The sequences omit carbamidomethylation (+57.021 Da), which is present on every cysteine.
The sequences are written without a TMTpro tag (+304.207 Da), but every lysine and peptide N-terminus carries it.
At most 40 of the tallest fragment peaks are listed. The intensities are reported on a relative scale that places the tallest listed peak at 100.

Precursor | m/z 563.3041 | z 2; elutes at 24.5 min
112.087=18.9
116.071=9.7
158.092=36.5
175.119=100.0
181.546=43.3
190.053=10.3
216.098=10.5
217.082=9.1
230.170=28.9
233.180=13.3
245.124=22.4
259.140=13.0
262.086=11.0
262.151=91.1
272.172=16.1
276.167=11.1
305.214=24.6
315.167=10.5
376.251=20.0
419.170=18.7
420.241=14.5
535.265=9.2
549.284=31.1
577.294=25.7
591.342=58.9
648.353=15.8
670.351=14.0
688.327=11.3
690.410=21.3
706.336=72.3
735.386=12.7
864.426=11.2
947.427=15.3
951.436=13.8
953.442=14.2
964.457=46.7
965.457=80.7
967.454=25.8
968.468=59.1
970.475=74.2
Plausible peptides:
- ATNVCTR (99%)
Chemical formula: C39[13C]7H81N13[15N]2O15S; Calculated monoisotopic mass: 1124.5933 Da; Matched intensity: 30%; Bond coverage: 5 of 6; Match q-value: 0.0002; Neutral mass: 1124.594 Da
Annotated peaks:
| m/z | ion |
|---|---|
| 112.09 | imm R-NH3 |
| 158.09 | y_1-NH3 |
| 175.12 | y_1 |
| 259.14 | y_2-NH3 |
| 276.17 | y_2 |
| 305.21 | tag ion |
| 315.17 | internal TNV |
| 376.25 | b_1 |
| 419.17 | y_3-NH3 |
| 535.27 | y_4 |
| 591.34 | b_3 |
| 690.41 | b_4 |
Probable co-eluting peptide: DEVSESR, 2+, precursor 563.29. Ions: y_2 262.15, b_2 549.28, y_5 577.29, b_3 648.35, y_6 706.34, b_4 735.39, b_5 864.43

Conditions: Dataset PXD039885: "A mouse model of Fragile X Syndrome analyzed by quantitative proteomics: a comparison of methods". The sample under study is from Mus musculus. The digestion used trypsin. The fragmentation method was HCD, and the measurements were made on Orbitrap Eclipse.